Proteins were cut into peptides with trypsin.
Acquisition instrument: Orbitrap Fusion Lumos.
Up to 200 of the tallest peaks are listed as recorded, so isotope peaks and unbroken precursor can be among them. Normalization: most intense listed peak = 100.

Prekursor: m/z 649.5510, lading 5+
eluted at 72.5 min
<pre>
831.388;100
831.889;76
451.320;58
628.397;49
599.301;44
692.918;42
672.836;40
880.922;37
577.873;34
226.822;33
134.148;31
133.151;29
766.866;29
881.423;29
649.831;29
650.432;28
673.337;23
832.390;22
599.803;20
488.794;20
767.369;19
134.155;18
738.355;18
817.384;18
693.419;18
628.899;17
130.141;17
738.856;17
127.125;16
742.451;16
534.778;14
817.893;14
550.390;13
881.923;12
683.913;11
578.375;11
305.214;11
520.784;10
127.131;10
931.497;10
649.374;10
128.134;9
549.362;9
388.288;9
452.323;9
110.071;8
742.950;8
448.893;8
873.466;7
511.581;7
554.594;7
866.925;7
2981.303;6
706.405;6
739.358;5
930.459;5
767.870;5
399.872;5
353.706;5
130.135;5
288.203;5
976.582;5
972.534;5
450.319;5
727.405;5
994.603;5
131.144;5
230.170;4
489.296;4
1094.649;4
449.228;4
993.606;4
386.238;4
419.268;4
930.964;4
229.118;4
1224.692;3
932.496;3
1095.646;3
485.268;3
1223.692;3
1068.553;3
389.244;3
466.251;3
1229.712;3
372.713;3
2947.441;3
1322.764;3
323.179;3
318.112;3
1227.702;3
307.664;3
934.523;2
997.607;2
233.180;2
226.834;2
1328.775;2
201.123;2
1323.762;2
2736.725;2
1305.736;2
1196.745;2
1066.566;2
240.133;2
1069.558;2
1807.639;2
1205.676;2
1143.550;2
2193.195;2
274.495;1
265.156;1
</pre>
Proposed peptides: {"(tmtpro)-HGDIFGHEFMGEVVETGK(tmtpro)DVK(tmtpro)": "very high, 99%"}
Modifications: a TMTpro tag on the N-terminus, a TMTpro tag on K18 and a TMTpro tag on K21; Formula: C127[13C]21H230N30[15N]6O42S; Error: -0.9 ppm; Intensity explained: 78%; Bond coverage: 16 of 20; Precursor neutral mass: 3242.719 Da; Order taken from the database: H1-D3, F5-G6, K18-D19
What each peak is: immonium H (110.071), reporter (127.125), reporter (127.131), reporter (128.134), reporter (130.135), reporter (130.141), reporter (131.144), reporter (133.151), reporter (134.148), reporter (134.155), DI-CO internal (201.123), DI internal (229.118), whole tag (305.214), b3^2 (307.664), MGE internal (318.112), b8^3 (399.872), y6^3 (419.268), b9^3 (448.893), b9^3 iso1 (449.228), y1 (451.320), y1 iso1 (452.323), b6^2 (466.251), b11^3 (511.581), b7^2 (534.778), y4^2 (549.362), y2 (550.390), b12^3 (554.594), y5^2 (577.873), y5^2 iso1 (578.375), b8^2 (599.301), b8^2 iso1 (599.803), y6^2 (628.397), y6^2 iso1 (628.899), b9^2 (672.836), b9^2 iso1 (673.337), y7-H2O^2 (683.913), y7^2 (692.918), y7^2 iso1 (693.419), TGK(tmtpro)D internal (706.405), b4 (727.405), b10^2 (738.355), b10^2 iso1 (738.856), b10^2 iso2 (739.358), y8^2 (742.451), y8^2 iso1 (742.950), b11^2 (766.866), b11^2 iso1 (767.369), b11^2 iso2 (767.870), b12^2 (831.388), b12^2 iso1 (831.889), b12^2 iso2 (832.390), b13^2 (880.922), b13^2 iso1 (881.423), b13^2 iso2 (881.923), b14^2 (930.459), b14^2 iso1 (930.964), b6 (931.497), b6 iso1 (932.496), b7 (1068.553), b7 iso1 (1069.558)